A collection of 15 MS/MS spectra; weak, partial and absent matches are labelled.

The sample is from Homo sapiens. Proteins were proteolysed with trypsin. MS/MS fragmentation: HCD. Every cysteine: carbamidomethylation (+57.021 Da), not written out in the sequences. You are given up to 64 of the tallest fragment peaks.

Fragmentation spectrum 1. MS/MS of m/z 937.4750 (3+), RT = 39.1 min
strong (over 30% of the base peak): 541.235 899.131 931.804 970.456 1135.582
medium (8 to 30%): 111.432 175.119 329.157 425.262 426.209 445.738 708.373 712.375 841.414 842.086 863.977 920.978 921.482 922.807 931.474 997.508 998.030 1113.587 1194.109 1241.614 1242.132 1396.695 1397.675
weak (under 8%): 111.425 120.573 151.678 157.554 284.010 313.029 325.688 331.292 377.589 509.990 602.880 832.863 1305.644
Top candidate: N(+0.98)GRPDYIIVTQRPLTDEEGTEHLR - 90%
Formula: C120H192N36O42
Calculated mass: 2809.3995 Da
Share of listed intensity explained: 68%
Protein match: Aryl hydrocarbon receptor (AHR, P35869)
Identified fragments: y1 175.119 | b3 329.157 | y3 425.262 | b4 426.209 | b5 541.235 | y6 712.375 | y7 841.414 | y23+++ 899.131 | b16++ 920.978 | b16++ M+1 921.482 | precursor-H2O+++ 931.474 | precursor-NH3+++ 931.804 | y8 970.456 | y17++ 997.508 | y19++ 1135.582 | y21++ 1241.614

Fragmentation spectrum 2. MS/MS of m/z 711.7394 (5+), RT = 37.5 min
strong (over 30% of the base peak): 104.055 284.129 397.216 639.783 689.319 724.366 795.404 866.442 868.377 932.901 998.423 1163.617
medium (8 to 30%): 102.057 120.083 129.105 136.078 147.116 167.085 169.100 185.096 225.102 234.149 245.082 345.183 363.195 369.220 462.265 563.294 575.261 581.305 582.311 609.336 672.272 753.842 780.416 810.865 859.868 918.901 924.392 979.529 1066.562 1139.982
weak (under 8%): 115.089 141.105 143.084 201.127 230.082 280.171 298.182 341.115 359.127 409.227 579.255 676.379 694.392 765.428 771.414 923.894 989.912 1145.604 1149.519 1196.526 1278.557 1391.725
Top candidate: PLLEKSHCIAEVENDEMPADLPSLAADFVESK - 90%
Formula: C154H244N38O54S2
Calculated mass: 3553.6957 Da
Share of listed intensity explained: 55%
Protein match: Albumin (ALB, P02768)
Identified fragments: Imm-E 102.057 | Imm-M 104.055 | Imm-F 120.083 | y1-H2O 129.105 | y1 147.116 | y2 234.149 | LPS-H2O internal 280.171 | PAD internal 284.129 | LPS internal 298.182 | END-H2O internal 341.115 | y3-H2O 345.183 | END internal 359.127 | y3 363.195 | PSLA internal 369.220 | PADL internal 397.216 | y4 462.265 | PADLPS internal 581.305 | y11++ 582.311 | y5 609.336 | y6 724.366 | y15-H2O++ 771.414 | y15++ 780.416 | y7 795.404 | y8 866.442 | y9 979.529 | y10 1066.562 | y11-H2O 1145.604 | y11 1163.617 | y13 1391.725

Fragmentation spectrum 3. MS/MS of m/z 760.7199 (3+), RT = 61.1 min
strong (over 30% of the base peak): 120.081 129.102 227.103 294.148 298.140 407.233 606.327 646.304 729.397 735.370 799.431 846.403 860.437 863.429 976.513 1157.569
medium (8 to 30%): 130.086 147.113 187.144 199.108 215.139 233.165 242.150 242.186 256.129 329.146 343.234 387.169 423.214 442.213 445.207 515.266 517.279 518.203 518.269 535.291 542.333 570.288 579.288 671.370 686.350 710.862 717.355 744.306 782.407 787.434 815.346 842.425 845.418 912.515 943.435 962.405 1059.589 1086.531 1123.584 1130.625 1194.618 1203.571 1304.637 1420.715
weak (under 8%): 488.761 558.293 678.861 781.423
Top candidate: TLKPGTMMPEAFLQEAQIM(+15.99)K - 99%
Formula: C100H166N24O30S3
Calculated mass: 2279.1364 Da
Share of listed intensity explained: 86%
Protein match: Tyrosine-protein kinase Yes (YES1, P07947)
Identified fragments: Imm-F 120.081 | y1-H2O 129.102 | y1-NH3 130.086 | y1 147.113 | a2 187.144 | PE-CO internal 199.108 | b2 215.139 | PE internal 227.103 | LQ internal 242.150 | LK internal 242.186 | PGT internal 256.129 | y2 294.148 | PEA internal 298.140 | QEA internal 329.146 | b3 343.234 | PGTM internal 387.169 | y3 407.233 | y7-H2O++ 423.214 | PEAF internal 445.207 | y8++ 488.761 | y4-H2O 517.279 | y4-NH3 518.269 | y4 535.291 | y5-CH4SO 542.333 | PEAFL internal 558.293 | b11-H2O++ 570.288 | b11++ 579.288 | y5 606.327 | y6-CH4SO 671.370 | y12-CH4SO++ 678.861 | PEAFLQ internal 686.350 | y12++ 710.862 | y6-H2O 717.355 | b7 729.397 | y6 735.370 | y7-CH4SO 799.431 | b8-H2O 842.425 | y7-H2O 845.418 | y7-NH3 846.403 | b8 860.437 | y7 863.429 | y8-CH4SO 912.515 | y8 976.513 | y9-CH4SO 1059.589 | b10 1086.531 | y9 1123.584 | y10-CH4SO 1130.625 | b11 1157.569 | y10 1194.618 | b12 1304.637 | y12 1420.715

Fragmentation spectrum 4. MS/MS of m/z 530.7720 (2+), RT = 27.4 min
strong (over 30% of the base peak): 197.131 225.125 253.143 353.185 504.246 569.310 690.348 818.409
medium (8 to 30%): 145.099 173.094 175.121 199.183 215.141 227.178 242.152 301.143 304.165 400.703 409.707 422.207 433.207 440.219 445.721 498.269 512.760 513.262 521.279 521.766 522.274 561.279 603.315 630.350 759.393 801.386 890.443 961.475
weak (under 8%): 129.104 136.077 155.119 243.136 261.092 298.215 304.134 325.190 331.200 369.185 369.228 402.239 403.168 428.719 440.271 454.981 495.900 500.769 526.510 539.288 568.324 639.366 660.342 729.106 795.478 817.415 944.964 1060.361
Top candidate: (+42.01)-SLQSVAEER - 99%
Formula: C43H73N13O18
Calculated mass: 1059.5197 Da
Share of listed intensity explained: 46%
Protein match: Large ribosomal subunit protein eL15 (RPL15, P61313)
Identified fragments: y1 175.121 | a2 215.141 | b2-H2O 225.125 | LQ internal 242.152 | b2 243.136 | y2 304.165 | b3-H2O 353.185 | y7-H2O++ 400.703 | y7++ 409.707 | y3 433.207 | b4-H2O 440.219 | y4 504.246 | precursor-H2O++ 521.766 | b5-H2O 539.288 | y5 603.315 | y6 690.348 | y7-NH3 801.386 | y7 818.409

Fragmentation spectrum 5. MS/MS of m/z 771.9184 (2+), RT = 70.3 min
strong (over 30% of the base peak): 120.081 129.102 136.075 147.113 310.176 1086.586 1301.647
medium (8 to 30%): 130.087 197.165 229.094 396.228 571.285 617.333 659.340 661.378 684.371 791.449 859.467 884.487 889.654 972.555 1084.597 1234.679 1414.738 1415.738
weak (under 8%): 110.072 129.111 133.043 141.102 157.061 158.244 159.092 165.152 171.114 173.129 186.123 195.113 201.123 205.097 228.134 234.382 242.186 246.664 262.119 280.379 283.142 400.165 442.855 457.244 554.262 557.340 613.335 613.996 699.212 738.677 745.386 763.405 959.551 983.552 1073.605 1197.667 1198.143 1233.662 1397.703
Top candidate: KIGCTVSLLNFYK - 99%
Formula: C71H115N17O19S
Calculated mass: 1541.8276 Da
Share of listed intensity explained: 69%
Protein match: Dedicator of cytokinesis protein 4 (DOCK4, Q8N1I0)
Identified fragments: Imm-F 120.081 | y1-H2O 129.102 | y1-NH3 130.087 | Imm-C(cam) 133.043 | Imm-Y 136.075 | y1 147.113 | IG internal 171.114 | TV-CO internal 173.129 | TV internal 201.123 | LN internal 228.134 | b2 242.186 | NF internal 262.119 | y2 310.176 | y3 457.244 | y4-NH3 554.262 | y4 571.285 | b11++ 617.333 | y5 684.371 | precursor-NH3++ 763.405 | b8 859.467 | y7 884.487 | b9 972.555 | y8 983.552 | y9 1084.597 | b10 1086.586 | b11 1233.662 | y11 1301.647 | y12-NH3 1397.703 | y12 1414.738

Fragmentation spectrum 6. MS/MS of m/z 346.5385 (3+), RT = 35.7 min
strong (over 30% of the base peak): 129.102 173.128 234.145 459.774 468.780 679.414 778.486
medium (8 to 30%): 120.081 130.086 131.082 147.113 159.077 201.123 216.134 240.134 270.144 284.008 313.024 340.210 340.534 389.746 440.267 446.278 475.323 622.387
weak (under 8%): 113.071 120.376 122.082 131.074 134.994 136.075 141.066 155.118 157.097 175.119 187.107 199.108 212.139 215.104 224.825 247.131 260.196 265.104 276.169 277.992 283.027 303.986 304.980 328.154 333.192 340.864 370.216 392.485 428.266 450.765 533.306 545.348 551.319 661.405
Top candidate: TGTVGFKISK - 99%
Formula: C47H80N12O14
Calculated mass: 1036.5917 Da
Share of listed intensity explained: 81%
Protein match: Ras-related protein Rab-34 (RAB34, Q9BZG1)
Identified fragments: Imm-F 120.081 | y1-H2O 129.102 | y1-NH3 130.086 | a2 131.082 | b2-H2O 141.066 | y1 147.113 | VG internal 157.097 | b2 159.077 | TV-CO internal 173.128 | TV internal 201.123 | y2-H2O 216.134 | y2 234.145 | FK internal 276.169 | GFK internal 333.192 | y6++ 340.210 | precursor-H2O+++ 340.534 | precursor-NH3+++ 340.864 | y7++ 389.746 | y8++ 440.267 | GFKI internal 446.278 | y9-H2O++ 459.774 | y9++ 468.780 | y4 475.323 | y5 622.387 | y6-H2O 661.405 | y6 679.414 | y7 778.486

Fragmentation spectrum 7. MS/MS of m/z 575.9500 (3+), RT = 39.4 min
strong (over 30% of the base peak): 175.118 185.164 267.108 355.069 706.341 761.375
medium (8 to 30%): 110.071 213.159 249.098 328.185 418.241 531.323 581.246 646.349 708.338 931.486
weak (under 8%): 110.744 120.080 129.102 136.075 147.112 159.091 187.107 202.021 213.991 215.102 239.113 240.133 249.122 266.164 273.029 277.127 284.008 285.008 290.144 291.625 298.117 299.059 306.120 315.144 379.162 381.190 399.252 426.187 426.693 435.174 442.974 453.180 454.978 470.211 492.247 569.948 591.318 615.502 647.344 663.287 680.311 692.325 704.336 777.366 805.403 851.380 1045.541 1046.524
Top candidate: HEWQVNGLDDIKDR at M+1 - 90%
Formula: C74H113N23O25
Calculated mass: 1723.8278 Da
Share of listed intensity explained: 39%
Protein match: Cofilin-2 (CFL2, Q9Y281)
Identified fragments: Imm-H 110.071 | Imm-W 159.091 | y1 175.118 | a2 239.113 | b2-H2O 249.098 | y4++ 266.164 | b2 267.108 | y2 290.144 | y6++ 381.190 | y3 418.241 | b7++ 426.187 | b3-H2O 435.174 | b3 453.180 | y4 531.323 | precursor-NH3+++ 569.948 | b4 581.246 | y5 646.349 | b5-NH3 663.287 | b5 680.311 | y6 761.375 | b7 851.380 | y8 931.486

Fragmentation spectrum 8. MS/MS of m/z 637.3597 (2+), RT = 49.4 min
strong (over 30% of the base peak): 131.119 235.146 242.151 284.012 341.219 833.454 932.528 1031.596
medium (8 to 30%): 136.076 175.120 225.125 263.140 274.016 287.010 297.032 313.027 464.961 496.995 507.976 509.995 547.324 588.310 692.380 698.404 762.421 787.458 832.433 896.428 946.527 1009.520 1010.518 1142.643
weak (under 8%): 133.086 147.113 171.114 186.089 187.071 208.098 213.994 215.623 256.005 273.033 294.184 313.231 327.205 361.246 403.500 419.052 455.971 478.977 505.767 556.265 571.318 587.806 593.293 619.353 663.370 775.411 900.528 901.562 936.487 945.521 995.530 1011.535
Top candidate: LQVVASQWTLK at M+1 - 90%
Formula: C59H97N15O16
Calculated mass: 1271.7238 Da
Share of listed intensity explained: 42%
Protein match: Midasin (MDN1, Q9NU22)
Identified fragments: y1 147.113 | VA internal 171.114 | b2-NH3 225.125 | b2 242.151 | QVV internal 327.205 | b3 341.219 | y3 361.246 | y4 547.324 | y10-H2O++ 571.318 | y6 762.421 | y7 833.454 | y8 932.528 | b9-H2O 995.530 | y9 1031.596

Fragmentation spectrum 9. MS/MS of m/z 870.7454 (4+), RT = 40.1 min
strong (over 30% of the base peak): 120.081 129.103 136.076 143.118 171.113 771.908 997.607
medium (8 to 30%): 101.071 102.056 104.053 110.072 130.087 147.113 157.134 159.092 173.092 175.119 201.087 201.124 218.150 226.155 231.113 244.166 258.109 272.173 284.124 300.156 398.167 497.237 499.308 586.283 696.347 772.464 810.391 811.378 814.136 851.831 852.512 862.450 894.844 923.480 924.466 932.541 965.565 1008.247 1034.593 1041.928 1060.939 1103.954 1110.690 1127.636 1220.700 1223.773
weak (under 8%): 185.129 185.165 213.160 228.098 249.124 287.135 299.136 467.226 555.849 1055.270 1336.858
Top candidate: VAEGTQVLELPFKGDDITMVLILPKPEKSLAK - 99%
Formula: C159H267N37O47S
Calculated mass: 3478.9361 Da
Share of listed intensity explained: 72%
Protein match: Antithrombin-III (SERPINC1, P01008)
Identified fragments: Imm-Q 101.071 | Imm-E 102.056 | Imm-M 104.053 | Imm-F 120.081 | y1-H2O 129.103 | y1-NH3 130.087 | a2 143.118 | y1 147.113 | LA-CO internal 157.134 | b2 171.113 | AE-CO internal 173.092 | LA internal 185.129 | VL-CO internal 185.165 | AE internal 201.087 | y2-NH3 201.124 | VL internal 213.160 | y2 218.150 | PK internal 226.155 | AEG internal 258.109 | GTQ internal 287.135 | b3 300.156 | y9++ 499.308 | y10++ 555.849 | b6 586.283 | y7 772.464 | y22+++ 814.136 | y23+++ 851.831 | y24+++ 894.844 | y25+++ 932.541 | y26+++ 965.565 | y9 997.607 | y27+++ 1008.247 | y19++ 1034.593 | y28+++ 1041.928 | y29+++ 1060.939 | y30+++ 1103.954 | y10 1110.690 | y31+++ 1127.636 | y22++ 1220.700 | y11 1223.773 | y12 1336.858

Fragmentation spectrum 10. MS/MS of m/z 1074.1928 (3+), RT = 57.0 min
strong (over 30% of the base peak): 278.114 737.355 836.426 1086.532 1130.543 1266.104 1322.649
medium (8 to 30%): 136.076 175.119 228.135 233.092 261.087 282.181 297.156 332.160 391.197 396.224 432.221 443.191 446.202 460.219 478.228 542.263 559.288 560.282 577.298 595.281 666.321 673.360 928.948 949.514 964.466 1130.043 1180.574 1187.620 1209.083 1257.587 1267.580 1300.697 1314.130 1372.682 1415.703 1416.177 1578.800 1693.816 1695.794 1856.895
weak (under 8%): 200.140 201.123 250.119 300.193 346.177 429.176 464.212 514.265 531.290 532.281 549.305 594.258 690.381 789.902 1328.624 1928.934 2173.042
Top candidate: YNISVINGTSPFAYDYDLTHIVAAYQER - 99%
Formula: C147H214N36O46
Calculated mass: 3219.5513 Da
Share of listed intensity explained: 81%
Protein match: Transmembrane protein 231 (TMEM231, Q9H6L2)
Identified fragments: Imm-Y 136.076 | y1 175.119 | NI-CO internal 200.140 | IS internal 201.123 | NI internal 228.135 | a2 250.119 | b2-NH3 261.087 | b2 278.114 | ISV-H2O internal 282.181 | ISV internal 300.193 | SPF internal 332.160 | b3 391.197 | y3 432.221 | b4-H2O 460.219 | b4 478.228 | a5 549.305 | b5-H2O 559.288 | b5-NH3 560.282 | b5 577.298 | PFAYD internal 594.258 | y4 595.281 | y5 666.321 | b6-NH3 673.360 | b6 690.381 | y6 737.355 | y13++ 789.902 | y7 836.426 | y15++ 928.948 | y8 949.514 | y16++ 964.466 | y18++ 1086.532 | y19++ 1130.043 | y19++ M+1 1130.543 | y20++ 1180.574 | y10 1187.620 | y21++ 1209.083 | y22-NH3++ 1257.587 | y22++ 1266.104 | y11 1300.697 | y23-NH3++ 1314.130 | y23++ 1322.649 | y13 1578.800 | y14 1693.816 | y15 1856.895

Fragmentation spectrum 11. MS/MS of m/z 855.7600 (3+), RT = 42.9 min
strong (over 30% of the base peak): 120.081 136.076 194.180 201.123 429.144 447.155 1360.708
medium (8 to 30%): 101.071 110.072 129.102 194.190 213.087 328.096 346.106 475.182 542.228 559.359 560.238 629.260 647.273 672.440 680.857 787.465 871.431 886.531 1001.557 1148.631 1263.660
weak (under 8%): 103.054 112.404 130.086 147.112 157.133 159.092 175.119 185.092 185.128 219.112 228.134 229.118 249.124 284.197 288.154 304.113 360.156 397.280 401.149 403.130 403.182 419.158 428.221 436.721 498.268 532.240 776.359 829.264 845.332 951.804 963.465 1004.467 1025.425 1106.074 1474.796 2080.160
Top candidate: Q(+0.98)SMTLSSEVQIPDFDVDLGTILR - 55%; else QSMTLSSEVQ(+0.98)IPDFDVDLGTILR - 25%; else QSMTLSSEVQIPDFDVDLGTILR at M+1 - 10%
Protein match: Apolipoprotein B-100 (APOB, P04114)
Identified fragments under the best match: Imm-Q 101.071 | Imm-F 120.081 | y1 175.119 | LSS internal 288.154 | SSE internal 304.113 | PDF internal 360.156 | SSEV internal 403.182 | PDFD internal 475.182 | y5 559.359 | y6 672.440 | y12++ 680.857 | y7 787.465 | y8 886.531 | y9 1001.557 | y10 1148.631 | y11 1263.660 | y12 1360.708

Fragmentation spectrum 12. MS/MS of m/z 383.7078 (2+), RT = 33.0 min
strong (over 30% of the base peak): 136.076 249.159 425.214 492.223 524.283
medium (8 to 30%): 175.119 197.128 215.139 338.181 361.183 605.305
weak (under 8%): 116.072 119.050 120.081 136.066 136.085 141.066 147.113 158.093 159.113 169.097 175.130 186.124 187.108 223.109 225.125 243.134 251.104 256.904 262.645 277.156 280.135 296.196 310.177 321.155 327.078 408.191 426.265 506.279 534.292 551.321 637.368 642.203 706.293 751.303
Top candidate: ELVSYR - 99%
Formula: C34H55N9O11
Calculated mass: 765.4021 Da
Share of listed intensity explained: 59%
Protein match: Sec1 family domain-containing protein 1 (SCFD1, Q8WVM8)
Identified fragments: Imm-Y 136.076 | y1-NH3 158.093 | VS-CO internal 159.113 | VS-H2O internal 169.097 | y1 175.119 | VS internal 187.108 | a2 215.139 | SY-CO internal 223.109 | b2-H2O 225.125 | b2 243.134 | SY internal 251.104 | y4++ 262.645 | y2-NH3 321.155 | y2 338.181 | y3-NH3 408.191 | y3 425.214 | y4 524.283 | y5 637.368

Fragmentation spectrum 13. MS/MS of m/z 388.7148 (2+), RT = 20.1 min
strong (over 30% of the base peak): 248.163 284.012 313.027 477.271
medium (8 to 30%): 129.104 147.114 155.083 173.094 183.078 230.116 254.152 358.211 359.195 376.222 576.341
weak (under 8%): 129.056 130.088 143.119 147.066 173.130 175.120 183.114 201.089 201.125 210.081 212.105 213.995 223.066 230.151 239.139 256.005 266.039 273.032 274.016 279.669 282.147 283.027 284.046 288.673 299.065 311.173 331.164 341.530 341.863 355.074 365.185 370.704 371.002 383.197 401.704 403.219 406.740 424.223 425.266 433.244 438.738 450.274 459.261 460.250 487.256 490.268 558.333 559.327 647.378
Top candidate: EAVTQTK - 99%
Formula: C32H57N9O13
Calculated mass: 775.4076 Da
Share of listed intensity explained: 59%
Protein match: Armadillo repeat-containing X-linked protein 4 (ARMCX4, Q5H9R4)
Identified fragments: y1-H2O 129.104 | y1-NH3 130.088 | y1 147.114 | a2 173.094 | VT-CO internal 173.130 | b2-H2O 183.078 | VT-H2O internal 183.114 | b2 201.089 | VT internal 201.125 | TQ-H2O internal 212.105 | TQ internal 230.116 | y2-H2O 230.151 | y4++ 239.139 | y2 248.163 | y5-H2O++ 279.669 | b3-H2O 282.147 | y5++ 288.673 | TQT internal 331.164 | y3-H2O 358.211 | y3-NH3 359.195 | y3 376.222 | b4-H2O 383.197 | y4-H2O 459.261 | y4 477.271 | y5-H2O 558.333 | y5 576.341 | y6 647.378

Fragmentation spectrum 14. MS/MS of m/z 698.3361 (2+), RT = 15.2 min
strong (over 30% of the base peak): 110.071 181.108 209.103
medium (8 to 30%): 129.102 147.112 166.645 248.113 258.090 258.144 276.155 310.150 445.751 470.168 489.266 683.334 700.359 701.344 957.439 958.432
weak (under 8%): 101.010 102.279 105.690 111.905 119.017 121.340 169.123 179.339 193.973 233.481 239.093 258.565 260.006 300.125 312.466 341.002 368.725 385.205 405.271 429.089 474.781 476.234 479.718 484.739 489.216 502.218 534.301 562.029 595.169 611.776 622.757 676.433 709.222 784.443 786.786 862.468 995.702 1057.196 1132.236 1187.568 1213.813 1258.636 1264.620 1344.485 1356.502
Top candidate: HATKPCPN(+0.98)NVEK - 98%
Formula: C58H94N18O20S
Calculated mass: 1394.6612 Da
Share of listed intensity explained: 61%
Protein match: Tubulointerstitial nephritis antigen (TINAG, Q9UJW2)
Identified fragments: Imm-H 110.071 | y1-H2O 129.102 | y1 147.112 | a2 181.108 | b2 209.103 | PC internal 258.090 | y2-H2O 258.144 | y2 276.155 | b3 310.150 | PCPN(+0.98) internal 470.168 | y8++ 479.718 | y4 489.266 | b9-H2O++ 502.218 | y6-H2O 683.334 | y6 701.344 | y8 958.432 | y10 1187.568

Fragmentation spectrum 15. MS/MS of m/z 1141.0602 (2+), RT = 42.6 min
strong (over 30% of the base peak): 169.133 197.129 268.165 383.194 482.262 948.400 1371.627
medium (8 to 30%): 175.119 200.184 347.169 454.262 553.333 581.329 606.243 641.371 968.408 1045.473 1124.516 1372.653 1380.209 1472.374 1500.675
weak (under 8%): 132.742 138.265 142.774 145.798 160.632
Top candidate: VPVADVSLETQPPGGQVMEGDR - 90%
Formula: C96H157N27O35S
Calculated mass: 2280.1056 Da
Share of listed intensity explained: 72%
Protein match: Fc receptor-like protein 1 (FCRL1, Q96LA6)
Identified fragments: a2 169.133 | y1 175.119 | b2 197.129 | PVA internal 268.165 | y3 347.169 | PVAD internal 383.194 | b5 482.262 | a6 553.333 | b6 581.329 | y10 1045.473 | y11-H2O 1124.516 | y13 1371.627 | y14 1500.675